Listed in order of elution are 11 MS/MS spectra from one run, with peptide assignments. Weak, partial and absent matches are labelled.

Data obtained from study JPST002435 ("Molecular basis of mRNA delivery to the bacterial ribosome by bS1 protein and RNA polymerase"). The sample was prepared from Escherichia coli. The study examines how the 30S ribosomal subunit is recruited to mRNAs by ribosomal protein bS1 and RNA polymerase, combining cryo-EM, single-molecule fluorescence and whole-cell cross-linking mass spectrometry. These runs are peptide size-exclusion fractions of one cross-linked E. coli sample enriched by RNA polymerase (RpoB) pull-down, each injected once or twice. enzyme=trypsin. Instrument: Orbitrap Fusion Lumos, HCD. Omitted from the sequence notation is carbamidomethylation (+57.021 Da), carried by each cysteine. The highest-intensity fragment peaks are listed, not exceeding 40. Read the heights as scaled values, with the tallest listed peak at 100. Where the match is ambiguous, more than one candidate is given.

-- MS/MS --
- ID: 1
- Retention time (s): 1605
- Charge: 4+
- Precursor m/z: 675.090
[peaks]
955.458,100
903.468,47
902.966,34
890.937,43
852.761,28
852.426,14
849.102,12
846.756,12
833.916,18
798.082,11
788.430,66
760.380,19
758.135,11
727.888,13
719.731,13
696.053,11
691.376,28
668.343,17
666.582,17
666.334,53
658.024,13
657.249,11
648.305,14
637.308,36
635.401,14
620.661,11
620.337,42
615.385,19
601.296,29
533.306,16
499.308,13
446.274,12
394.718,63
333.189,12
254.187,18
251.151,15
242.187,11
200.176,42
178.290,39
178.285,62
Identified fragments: b2 = 251.151, y3 = 333.189, y8^2+ = 394.718, y4 = 446.274, y5 = 533.306, y6 = 620.337, b18^3+ = 637.308, y7 = 691.376, b15^2+ = 760.380, y8 = 788.430, b16^2+ = 833.916, b17^2+ = 890.937, b18^2+ = 955.458
Candidate: IHLFMGGVGNDGHIAFNEPASSLASR
Assignment confidence: 90%
Molecular formula: C118H181N35O36S
Calculated mass: 2696.3129 Da
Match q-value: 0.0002

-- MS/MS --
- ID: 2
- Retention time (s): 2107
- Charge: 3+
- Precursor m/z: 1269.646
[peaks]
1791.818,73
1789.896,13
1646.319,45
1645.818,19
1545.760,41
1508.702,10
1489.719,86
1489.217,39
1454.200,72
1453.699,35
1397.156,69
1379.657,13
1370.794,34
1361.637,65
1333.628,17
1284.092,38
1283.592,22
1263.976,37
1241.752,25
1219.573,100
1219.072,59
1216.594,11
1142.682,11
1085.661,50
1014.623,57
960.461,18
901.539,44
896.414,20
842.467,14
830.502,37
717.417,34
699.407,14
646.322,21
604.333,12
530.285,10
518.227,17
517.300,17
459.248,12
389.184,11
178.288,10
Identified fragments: int(PYQ) = 389.184, y3 = 459.248, b5 = 517.300, int(EPYQ) = 518.227, y4 = 530.285, b6 = 604.333, int(PYQEK) = 646.322, b7-H2O = 699.407, b7 = 717.417, b8 = 830.502, y7 = 842.467, y15^2+ = 896.414, b9 = 901.539, y16^2+ = 960.461, b10 = 1014.623, b11 = 1085.661, b12 = 1142.682, y10 = 1216.594, y20^2+ = 1219.072, y20^2+ iso1 = 1219.573, b13 = 1241.752, precursor-NH3^3+ = 1263.976, y21^2+ = 1283.592, y21^2+ iso1 = 1284.092, y23^2+ = 1361.637, b14 = 1370.794, y11 = 1379.657, y24^2+ = 1397.156, y25^2+ = 1453.699, y25^2+ iso1 = 1454.200, y26^2+ = 1489.217, y26^2+ iso1 = 1489.719, y12 = 1508.702, y27^2+ = 1545.760, y29^2+ = 1645.818, y29^2+ iso1 = 1646.319, y15 = 1791.818
Candidate: KTSSLSILAIAGVEPYQEKPGEEYMNEAQLAHFR
Assignment confidence: 98%
Molecular formula: C169H264N44O54S
Calculated mass: 3805.8985 Da
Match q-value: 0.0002

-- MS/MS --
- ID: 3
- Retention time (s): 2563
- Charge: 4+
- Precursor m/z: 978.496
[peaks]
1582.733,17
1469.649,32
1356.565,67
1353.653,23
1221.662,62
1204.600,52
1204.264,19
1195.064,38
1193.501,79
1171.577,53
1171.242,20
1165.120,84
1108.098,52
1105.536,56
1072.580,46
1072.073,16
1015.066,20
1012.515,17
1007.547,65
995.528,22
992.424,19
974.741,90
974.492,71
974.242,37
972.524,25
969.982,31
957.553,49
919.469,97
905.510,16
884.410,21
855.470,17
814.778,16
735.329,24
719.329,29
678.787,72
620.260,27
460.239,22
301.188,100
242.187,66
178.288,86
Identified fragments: y3 = 301.188, b5 = 620.260, b12^2+ = 678.787, b6 = 719.329, b13^2+ = 735.329, y24^3+ = 814.778, b16^2+ = 884.410, y19^2+ = 957.553, precursor-NH3^4+ = 974.242, precursor-NH3^4+ iso1 = 974.492, precursor-NH3^4+ iso2 = 974.741, b9 = 992.424, y20^2+ = 1015.066, y21^2+ = 1072.580, y22^2+ = 1108.098, y23^2+ = 1165.120, b33^3+ = 1171.242, b33^3+ iso1 = 1171.577, b11 = 1193.501, b34^3+ = 1204.264, b34^3+ iso1 = 1204.600, y24^2+ = 1221.662, b12 = 1356.565, b13 = 1469.649, b14 = 1582.733
Candidate: [Gln->pyro-Glu]-QGQWHVSDASNYLLNADDPAHIALRPSATSLAQVPGK
Assignment confidence: 90%
Molecular formula: C172H264N50O55
Calculated mass: 3909.9398 Da
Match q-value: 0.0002

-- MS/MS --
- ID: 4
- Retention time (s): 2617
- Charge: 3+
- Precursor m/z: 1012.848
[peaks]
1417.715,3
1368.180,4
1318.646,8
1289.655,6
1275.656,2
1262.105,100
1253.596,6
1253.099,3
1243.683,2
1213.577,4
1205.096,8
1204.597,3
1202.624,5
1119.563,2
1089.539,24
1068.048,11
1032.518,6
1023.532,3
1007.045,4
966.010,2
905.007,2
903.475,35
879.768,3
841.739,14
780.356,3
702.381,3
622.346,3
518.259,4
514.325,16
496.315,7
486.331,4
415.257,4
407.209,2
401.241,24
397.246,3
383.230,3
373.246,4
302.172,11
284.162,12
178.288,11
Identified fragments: b3-H2O = 284.162, b3 = 302.172, a4 = 373.246, b4-H2O = 383.230, b4 = 401.241, a5 = 486.331, b5-H2O = 496.315, b5 = 514.325, y5 = 518.259, y7 = 702.381, y22^2+ = 1213.577, y23-H2O^2+ = 1253.099, y23-NH3^2+ = 1253.596, y23^2+ = 1262.105, b12-H2O = 1275.656, y24^2+ = 1318.646, y25^2+ = 1368.180, y26^2+ = 1417.715
Candidate: TTVVIPPQNDIDLHANDMNFVAIAENGK
Assignment confidence: 90%
Molecular formula: C132H210N36O44S
Calculated mass: 3035.5022 Da
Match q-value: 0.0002

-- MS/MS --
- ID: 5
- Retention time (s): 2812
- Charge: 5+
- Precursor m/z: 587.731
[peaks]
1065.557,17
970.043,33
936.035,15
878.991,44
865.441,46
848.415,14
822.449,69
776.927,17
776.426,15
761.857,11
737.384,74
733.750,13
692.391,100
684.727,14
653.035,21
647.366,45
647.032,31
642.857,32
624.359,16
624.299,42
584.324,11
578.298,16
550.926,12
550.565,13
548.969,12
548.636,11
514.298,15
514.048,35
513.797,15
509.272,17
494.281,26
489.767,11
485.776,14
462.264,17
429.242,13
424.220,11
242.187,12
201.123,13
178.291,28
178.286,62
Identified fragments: int(LS) = 201.123, y7-H2O^2+ = 424.220, y8^2+ = 489.767, b13^3+ = 494.281, y4 = 509.272, b14^3+ = 548.636, b14^3+ iso1 = 548.969, precursor-NH3^5+ = 584.324, y5 = 624.299, b11^2+ = 642.857, b17^3+ = 653.035, b12^2+ = 692.391, y6 = 737.384, y13^2+ = 776.426, y13^2+ iso1 = 776.927, b14^2+ = 822.449, y7-NH3 = 848.415, y7 = 865.441, b15^2+ = 878.991, b17-H2O^2+ = 970.043, y9 = 1065.557
Candidate: KDFGKRPQVLDVPYLLSIQLDSFQK
Assignment confidence: 90%
Molecular formula: C136H216N34O38
Calculated mass: 2933.6015 Da
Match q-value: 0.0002

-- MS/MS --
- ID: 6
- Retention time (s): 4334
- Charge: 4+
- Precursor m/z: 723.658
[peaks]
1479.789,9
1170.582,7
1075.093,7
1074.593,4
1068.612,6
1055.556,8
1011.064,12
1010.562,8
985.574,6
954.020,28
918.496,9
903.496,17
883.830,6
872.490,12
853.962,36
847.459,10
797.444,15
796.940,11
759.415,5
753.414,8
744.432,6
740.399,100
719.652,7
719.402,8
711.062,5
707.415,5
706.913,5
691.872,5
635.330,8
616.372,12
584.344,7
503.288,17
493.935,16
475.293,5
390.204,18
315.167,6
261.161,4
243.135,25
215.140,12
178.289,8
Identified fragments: a2 = 215.140, b2 = 243.135, int(FL) = 261.161, int(TVN) = 315.167, b3 = 390.204, a4 = 475.293, y13^3+ = 493.935, b4 = 503.288, b5 = 616.372, y11^2+ = 635.330, y12^2+ = 691.872, y5 = 719.402, y13^2+ = 740.399, b6 = 744.432, y20^3+ = 759.415, y14^2+ = 796.940, y14^2+ iso1 = 797.444, y7 = 847.459, y15^2+ = 853.962, b7 = 872.490, y23^3+ = 883.830, y16^2+ = 903.496, y8 = 918.496, y17^2+ = 954.020, b8 = 985.574, y18^2+ = 1010.562, y18^2+ iso1 = 1011.064, y9 = 1055.556, b9-H2O = 1068.612, y19^2+ = 1074.593, y19^2+ iso1 = 1075.093, y10 = 1170.582, y13 = 1479.789
Candidate: IEFLIQQLTVNLPIVDHAGALHFFR
Assignment confidence: 99%
Molecular formula: C137H211N35O34
Calculated mass: 2890.5858 Da
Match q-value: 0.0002

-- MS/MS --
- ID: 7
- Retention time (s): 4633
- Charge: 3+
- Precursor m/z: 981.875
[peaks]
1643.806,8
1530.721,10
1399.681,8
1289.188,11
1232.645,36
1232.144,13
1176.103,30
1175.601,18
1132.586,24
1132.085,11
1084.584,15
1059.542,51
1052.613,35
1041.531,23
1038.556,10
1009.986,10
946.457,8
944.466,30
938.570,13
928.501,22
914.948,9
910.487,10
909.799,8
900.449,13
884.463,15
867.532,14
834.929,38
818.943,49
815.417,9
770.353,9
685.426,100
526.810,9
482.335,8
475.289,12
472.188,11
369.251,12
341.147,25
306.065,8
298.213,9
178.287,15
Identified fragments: b3 = 298.213, b4 = 369.251, b5 = 482.335
Candidate: LALAILSGMSAQQFVNAVEREEVGALVK
Assignment confidence: 60%

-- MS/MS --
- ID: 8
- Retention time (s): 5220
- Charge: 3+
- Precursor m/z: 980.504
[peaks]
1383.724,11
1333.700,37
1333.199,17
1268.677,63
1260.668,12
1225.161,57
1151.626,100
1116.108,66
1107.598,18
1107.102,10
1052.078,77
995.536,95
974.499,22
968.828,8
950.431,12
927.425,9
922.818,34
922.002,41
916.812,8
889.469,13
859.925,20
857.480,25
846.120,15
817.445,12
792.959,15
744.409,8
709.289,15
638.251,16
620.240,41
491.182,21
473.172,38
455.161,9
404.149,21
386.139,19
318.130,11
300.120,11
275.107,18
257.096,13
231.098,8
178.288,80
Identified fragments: int(TE) = 231.098, b2-H2O = 257.096, b2 = 275.107, int(TES-H2O) = 300.120, int(TES) = 318.130, b3-H2O = 386.139, b3 = 404.149, b4-H2O = 473.172, b4 = 491.182, b5-H2O = 620.240, b5 = 638.251, b6 = 709.289, y14^2+ = 792.959, y22^3+ = 846.120, y15^2+ = 857.480, y16^2+ = 922.002, y24^3+ = 922.818, b8 = 950.431, precursor-H2O^3+ = 974.499, y17^2+ = 995.536, y18^2+ = 1052.078, y19-H2O^2+ = 1107.102, y19-NH3^2+ = 1107.598, y19^2+ = 1116.108, y20^2+ = 1151.626, y21^2+ = 1225.161, y22^2+ = 1268.677, y23^2+ = 1333.199, y23^2+ iso1 = 1333.700, y24^2+ = 1383.724
Candidate: [Acetyl]-MTESFAQLFEESLKEIETRPGSIVR
Assignment confidence: 90%
Molecular formula: C129H207N33O43S
Calculated mass: 2938.4746 Da
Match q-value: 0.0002

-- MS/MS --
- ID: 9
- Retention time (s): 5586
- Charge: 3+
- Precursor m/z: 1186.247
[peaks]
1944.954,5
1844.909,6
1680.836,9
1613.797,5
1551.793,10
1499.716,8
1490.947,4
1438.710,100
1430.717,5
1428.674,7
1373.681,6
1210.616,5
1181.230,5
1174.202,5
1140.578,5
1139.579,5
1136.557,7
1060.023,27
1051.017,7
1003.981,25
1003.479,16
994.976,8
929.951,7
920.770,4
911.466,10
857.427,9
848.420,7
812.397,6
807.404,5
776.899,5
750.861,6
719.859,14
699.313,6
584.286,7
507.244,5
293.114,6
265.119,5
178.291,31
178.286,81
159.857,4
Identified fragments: int(TY) = 265.119, int(YE) = 293.114, int(LTYE) = 507.244, y4 = 584.286, y5 = 699.313, y12^2+ = 719.859, y6 = 812.397, b16-H2O^2+ = 848.420, b16^2+ = 857.427, y7 = 911.466, b17-H2O^2+ = 929.951, b18-NH3^2+ = 994.976, b18^2+ = 1003.479, b18^2+ iso1 = 1003.981, b19-H2O^2+ = 1051.017, b19^2+ = 1060.023, y9 = 1139.579, y9 iso1 = 1140.578, y10 = 1210.616, b13 = 1428.674, y12 = 1438.710, b14 = 1499.716, y13 = 1551.793, y14 = 1680.836, y16 = 1944.954
Candidate: GVQTNMVYHGNQVALTYEIPMAEVVLDFFDR
Assignment confidence: 90%
Molecular formula: C160H242N40O48S2
Calculated mass: 3555.7167 Da
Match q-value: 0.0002

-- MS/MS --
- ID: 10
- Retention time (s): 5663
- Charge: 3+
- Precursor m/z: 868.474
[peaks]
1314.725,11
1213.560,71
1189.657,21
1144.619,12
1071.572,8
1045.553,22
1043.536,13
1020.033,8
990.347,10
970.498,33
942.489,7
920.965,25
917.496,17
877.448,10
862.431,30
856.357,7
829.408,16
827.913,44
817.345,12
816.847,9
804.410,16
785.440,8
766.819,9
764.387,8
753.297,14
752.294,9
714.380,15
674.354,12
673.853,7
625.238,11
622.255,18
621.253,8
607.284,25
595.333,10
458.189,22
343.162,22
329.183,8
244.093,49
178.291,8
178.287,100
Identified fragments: y7 = 804.410, y8 = 917.496, b10 = 1043.536, y9 = 1045.553, y10 = 1144.619, y12 = 1314.725
Candidate: TAQNSVTDLLFVGLVQLNDVESLK
Assignment confidence: 90%
Molecular formula: C115H191N29O39
Calculated mass: 2602.3854 Da
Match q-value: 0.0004

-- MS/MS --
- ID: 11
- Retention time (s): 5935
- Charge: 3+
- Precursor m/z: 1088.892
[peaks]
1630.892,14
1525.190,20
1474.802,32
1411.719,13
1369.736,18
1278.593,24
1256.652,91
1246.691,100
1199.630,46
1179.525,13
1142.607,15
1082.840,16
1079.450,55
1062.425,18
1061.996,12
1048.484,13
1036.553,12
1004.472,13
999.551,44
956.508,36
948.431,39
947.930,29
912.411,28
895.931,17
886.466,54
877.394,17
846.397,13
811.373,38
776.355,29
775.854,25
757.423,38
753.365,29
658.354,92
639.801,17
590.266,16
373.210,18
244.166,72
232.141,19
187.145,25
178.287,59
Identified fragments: y2 = 244.166, y3 = 373.210, y9 = 956.508
Candidate: GLPYISVLTDPTMGGVSASFAMLGDLNIAEPK
Assignment confidence: 60%